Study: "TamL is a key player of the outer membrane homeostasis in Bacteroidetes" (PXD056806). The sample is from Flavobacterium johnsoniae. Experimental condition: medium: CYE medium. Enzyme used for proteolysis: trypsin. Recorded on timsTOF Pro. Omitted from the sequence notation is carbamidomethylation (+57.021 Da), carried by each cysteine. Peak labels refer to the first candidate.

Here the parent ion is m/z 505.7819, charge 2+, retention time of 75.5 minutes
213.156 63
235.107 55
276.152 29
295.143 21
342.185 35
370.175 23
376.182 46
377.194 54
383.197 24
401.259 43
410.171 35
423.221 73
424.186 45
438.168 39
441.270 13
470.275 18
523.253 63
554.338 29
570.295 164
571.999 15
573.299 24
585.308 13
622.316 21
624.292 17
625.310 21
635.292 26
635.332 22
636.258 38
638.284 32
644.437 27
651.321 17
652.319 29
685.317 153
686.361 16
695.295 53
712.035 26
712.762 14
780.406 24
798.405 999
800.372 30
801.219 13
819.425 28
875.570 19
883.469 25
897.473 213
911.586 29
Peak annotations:
y2: 276.152
y3: 423.221
y4: 570.295
y5: 685.317
y6: 798.405
y7: 897.473
b2: 213.156
b4: 441.270
y6-H2O: 780.406
int FF: 295.143
int DFF: 410.171
int FFE: 424.186
int LDFF: 523.253
Best hit: LVLDFFEK
Assignment confidence: 0.99
Molecular formula: C50H75N9O13
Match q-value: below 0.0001
Protein match: Fructokinase (SAMN05444388_11218, A0A1M5TS13)
Location: 185-192
Measured neutral mass: 1009.549 Da